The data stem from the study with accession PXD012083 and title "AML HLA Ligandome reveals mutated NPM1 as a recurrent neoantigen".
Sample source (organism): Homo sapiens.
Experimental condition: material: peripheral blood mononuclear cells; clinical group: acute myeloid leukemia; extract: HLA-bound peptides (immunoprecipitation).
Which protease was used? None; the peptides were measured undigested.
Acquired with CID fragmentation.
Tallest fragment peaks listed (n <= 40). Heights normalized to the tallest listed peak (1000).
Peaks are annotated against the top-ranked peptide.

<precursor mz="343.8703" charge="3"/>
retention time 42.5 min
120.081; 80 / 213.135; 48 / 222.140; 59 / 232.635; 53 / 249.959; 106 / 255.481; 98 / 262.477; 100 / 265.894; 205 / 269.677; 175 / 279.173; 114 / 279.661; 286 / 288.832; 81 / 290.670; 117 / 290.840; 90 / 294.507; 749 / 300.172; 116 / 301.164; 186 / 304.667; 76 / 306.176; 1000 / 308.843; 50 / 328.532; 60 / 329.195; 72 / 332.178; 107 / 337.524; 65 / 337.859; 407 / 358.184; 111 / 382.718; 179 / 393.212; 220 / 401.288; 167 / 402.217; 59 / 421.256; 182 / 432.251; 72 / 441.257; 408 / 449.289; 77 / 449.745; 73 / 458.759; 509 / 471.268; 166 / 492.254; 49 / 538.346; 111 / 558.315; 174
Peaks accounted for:
mz,ion
269.68,y4^2+
393.21,b6^2+
401.29,y3
492.25,b4
538.35,y4
Candidate: YRATHRLL (highly likely, 90%)
Molecular formula: C46H76N16O11 | Calculated monoisotopic mass: 1028.5879 Da | Mass error: +1.1 ppm | Explained intensity: 10% | Backbone bonds with an ion: 3 of 7 | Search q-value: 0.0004 | Protein match: Guanine nucleotide-binding protein G(s) subunit alpha isoforms short (GNAS, P63092) | Protein positions: 37-44 | Order not fixed by the main ion series: Y1-T4
Probably mixed in: NRSIHRVF (3+, m/z 343.53): b3 358.18, y3 421.26, b4 471.27, y4 558.32